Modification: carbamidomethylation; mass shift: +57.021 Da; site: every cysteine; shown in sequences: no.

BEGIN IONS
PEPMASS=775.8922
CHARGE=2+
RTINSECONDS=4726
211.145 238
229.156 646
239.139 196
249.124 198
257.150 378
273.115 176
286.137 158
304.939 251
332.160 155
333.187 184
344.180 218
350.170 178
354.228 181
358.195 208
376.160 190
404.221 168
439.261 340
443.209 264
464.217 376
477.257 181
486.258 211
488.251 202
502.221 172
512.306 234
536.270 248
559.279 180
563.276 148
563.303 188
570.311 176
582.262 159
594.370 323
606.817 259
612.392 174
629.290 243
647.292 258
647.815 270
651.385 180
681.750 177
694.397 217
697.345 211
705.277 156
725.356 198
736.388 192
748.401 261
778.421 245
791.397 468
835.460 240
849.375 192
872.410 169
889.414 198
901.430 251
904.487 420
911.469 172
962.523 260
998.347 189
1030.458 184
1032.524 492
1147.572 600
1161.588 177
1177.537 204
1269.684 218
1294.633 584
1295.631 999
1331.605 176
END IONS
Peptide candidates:
1) [Acetyl]-TLFNELEVVEGMK, 85%
Elemental formula: C69H111N15O23S | Precursor error: +0.0 ppm | Bond coverage: 7 of 12 | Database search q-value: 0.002 | Measured neutral mass: 1549.770 Da
Assignments: a2 (229.16), b2-H2O (239.14), b2 (257.15), b3 (404.22), y4 (464.22), y5 (563.28), b5-H2O (629.29), b5 (647.29), y11²⁺ (647.82), y7 (791.40), b7-NH3 (872.41), b7 (889.41), y8 (904.49), y10 (1147.57), y11 (1294.63)

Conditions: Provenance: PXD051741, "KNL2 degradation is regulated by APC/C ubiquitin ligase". Taxon: Arabidopsis thaliana. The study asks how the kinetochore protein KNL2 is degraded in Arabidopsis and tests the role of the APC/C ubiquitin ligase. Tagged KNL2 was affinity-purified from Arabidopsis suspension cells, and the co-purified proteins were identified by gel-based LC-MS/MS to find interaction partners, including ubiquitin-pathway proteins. Experimental condition: extract: IgG bead affinity purification, in-gel tryptic digest. The digestion used trypsin. The instrument used was maXis.